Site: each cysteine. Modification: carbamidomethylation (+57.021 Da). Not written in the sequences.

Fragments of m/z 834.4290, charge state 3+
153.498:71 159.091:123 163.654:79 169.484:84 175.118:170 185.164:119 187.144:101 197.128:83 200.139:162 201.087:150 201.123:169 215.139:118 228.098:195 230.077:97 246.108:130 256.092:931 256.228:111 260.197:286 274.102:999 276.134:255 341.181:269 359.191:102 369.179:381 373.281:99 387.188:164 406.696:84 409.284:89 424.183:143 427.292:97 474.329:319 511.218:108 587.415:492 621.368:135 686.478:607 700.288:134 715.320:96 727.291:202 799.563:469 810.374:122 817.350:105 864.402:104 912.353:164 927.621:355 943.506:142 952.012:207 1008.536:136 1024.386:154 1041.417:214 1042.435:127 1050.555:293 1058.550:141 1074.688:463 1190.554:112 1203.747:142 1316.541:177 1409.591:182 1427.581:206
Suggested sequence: N[Deamidated]GTIPDPNSTDNAEFQLVLTIIK [confident]
Molecular formula: C110H177N27O39
Calculated monoisotopic mass: 2500.2697 Da
Matched intensity: 66%
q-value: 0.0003
Residues whose order the peaks leave open: N1-T3, P5-D6, P7-N8, S9-A13, I22-K23
Labelled peaks:
* 187.144 = y3^2+
* 197.128 = int. TI-H2O
* 201.087 = int. AE
* 215.139 = int. TI
* 230.077 = int. DN
* 246.108 = a3
* 256.092 = b3-H2O
* 260.197 = y2
* 274.102 = b3
* 276.134 = int. FQ
* 359.191 = a4
* 369.179 = b4-H2O
* 373.281 = y3
* 387.188 = b4
* 424.183 = int. PDPN
* 427.292 = int. LVLT
* 474.329 = y4
* 511.218 = int. PDPNS
* 587.415 = y5
* 686.478 = y6
* 799.563 = y7
* 810.374 = b8
* 927.621 = y8
* 943.506 = y17-NH3^2+
* 952.012 = y17^2+
* 1074.688 = y9
* 1203.747 = y10
* 1409.591 = b14-H2O
* 1427.581 = b14

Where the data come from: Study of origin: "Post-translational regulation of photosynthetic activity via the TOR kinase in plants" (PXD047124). Sample from Nicotiana benthamiana. Conditions of this sample: material: leaf; treatment: biotin labelling; time: 2 h; extract: streptavidin enrichment of biotinylated proteins. Digestion: trypsin. Instrument: Q Exactive (fragmentation by HCD).